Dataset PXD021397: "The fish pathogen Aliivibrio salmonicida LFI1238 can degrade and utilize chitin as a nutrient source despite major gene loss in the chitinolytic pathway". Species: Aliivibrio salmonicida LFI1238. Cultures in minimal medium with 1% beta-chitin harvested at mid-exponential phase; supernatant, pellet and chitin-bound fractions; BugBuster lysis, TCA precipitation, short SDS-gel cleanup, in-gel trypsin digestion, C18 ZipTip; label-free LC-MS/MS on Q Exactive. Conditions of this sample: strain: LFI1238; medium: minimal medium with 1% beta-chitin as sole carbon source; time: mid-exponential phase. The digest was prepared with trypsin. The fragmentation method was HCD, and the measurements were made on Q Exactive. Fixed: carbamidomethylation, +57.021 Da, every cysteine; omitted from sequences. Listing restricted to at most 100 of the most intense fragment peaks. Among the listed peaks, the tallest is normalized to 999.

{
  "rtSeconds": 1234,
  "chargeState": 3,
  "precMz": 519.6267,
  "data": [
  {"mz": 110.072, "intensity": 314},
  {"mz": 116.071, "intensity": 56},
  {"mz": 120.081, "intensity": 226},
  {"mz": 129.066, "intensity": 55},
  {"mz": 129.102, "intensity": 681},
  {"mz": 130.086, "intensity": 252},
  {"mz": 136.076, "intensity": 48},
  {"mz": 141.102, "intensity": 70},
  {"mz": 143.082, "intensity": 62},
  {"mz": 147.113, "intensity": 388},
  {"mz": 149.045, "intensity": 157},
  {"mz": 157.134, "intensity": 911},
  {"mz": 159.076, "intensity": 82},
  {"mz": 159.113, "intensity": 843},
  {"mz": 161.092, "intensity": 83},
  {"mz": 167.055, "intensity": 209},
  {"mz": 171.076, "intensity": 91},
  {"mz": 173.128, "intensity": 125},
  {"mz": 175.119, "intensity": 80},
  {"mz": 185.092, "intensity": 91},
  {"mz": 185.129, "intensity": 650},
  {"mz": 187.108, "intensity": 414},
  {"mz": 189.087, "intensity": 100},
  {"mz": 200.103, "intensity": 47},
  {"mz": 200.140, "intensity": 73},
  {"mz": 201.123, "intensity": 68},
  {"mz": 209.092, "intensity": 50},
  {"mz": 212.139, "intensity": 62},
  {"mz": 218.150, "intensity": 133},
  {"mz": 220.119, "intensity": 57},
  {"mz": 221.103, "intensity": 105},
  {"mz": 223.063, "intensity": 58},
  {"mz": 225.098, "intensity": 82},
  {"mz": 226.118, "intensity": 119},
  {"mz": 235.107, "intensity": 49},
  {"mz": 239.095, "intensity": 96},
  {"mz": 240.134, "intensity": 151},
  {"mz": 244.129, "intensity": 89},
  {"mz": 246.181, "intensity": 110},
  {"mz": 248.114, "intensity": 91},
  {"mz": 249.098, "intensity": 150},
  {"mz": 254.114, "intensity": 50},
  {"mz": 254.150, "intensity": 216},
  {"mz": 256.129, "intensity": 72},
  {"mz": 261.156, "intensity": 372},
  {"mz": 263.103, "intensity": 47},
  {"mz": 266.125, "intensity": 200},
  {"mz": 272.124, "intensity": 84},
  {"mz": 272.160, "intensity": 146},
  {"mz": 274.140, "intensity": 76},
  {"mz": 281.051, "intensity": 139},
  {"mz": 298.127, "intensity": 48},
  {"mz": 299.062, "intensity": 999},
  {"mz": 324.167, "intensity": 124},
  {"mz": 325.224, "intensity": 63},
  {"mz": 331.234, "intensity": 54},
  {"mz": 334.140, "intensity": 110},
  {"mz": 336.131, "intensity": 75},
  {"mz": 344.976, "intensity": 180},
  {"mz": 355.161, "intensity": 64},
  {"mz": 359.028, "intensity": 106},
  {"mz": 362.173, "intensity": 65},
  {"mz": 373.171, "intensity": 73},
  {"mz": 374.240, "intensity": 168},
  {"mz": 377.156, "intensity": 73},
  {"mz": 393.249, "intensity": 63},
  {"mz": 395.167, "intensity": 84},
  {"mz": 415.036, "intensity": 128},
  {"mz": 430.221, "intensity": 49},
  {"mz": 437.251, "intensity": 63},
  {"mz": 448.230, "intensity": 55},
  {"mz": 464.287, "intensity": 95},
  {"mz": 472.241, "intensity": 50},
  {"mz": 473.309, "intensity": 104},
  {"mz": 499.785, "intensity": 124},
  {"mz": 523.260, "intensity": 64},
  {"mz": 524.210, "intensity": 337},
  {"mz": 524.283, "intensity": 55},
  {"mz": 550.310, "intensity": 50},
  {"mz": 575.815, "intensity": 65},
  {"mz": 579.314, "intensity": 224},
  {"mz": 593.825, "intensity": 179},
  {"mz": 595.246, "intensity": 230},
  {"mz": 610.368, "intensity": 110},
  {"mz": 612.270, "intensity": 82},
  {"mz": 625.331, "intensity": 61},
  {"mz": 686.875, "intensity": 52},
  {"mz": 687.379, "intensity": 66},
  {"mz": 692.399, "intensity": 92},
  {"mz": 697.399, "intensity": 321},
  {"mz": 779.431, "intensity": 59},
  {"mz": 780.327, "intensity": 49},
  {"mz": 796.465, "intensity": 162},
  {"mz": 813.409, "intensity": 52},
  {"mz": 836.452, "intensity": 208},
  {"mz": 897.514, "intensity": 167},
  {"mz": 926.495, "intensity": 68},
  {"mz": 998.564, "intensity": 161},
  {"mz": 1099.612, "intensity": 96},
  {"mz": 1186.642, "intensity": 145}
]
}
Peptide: LASVSTTTVSHVINK (confidence 99%)
Theoretical neutral mass: 1555.8570 Da; Error: +0.8 ppm; Explained intensity: 41%; Cleavages seen: 13 of 14; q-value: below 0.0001; Source protein: HTH-type transcriptional repressor PurR (purR, B6EH86); Species: Aliivibrio salmonicida; Neutral mass: 1555.858 Da; Order not fixed by the main ion series: L1-A2
Peak assignments: 110.072 Imm-H, 129.102 y(1)-H2O, 130.086 y(1)-NH3, 147.113 y(1), 157.134 a(2), 185.129 b(2), 244.129 y(2)-NH3, 254.150 b(3)-H2O, 256.129 int SVS-H2O, 261.156 y(2), 272.160 b(3), 274.140 int SVS, 324.167 int VSH, 374.240 y(3), 437.251 int SHVI, 473.309 y(4), 499.785 y(9)^2, 550.310 y(10)^2, 593.825 y(11)^2, 610.368 y(5), 686.875 y(13)^2, 687.379 y(13)^2 M+1, 697.399 y(6), 796.465 y(7), 897.514 y(8), 998.564 y(9), 1099.612 y(10), 1186.642 y(11)
Looks chimeric with: HQEEAQGSIDAFVK, 3+, precursor 520.26. Ions: 246.181 y(2), 266.125 b(2), 393.249 y(3), 395.167 b(3), 464.287 y(4), 524.210 b(4), 579.314 y(5), 595.246 b(5), 692.399 y(6), 779.431 y(7), 780.327 b(7), 836.452 y(8)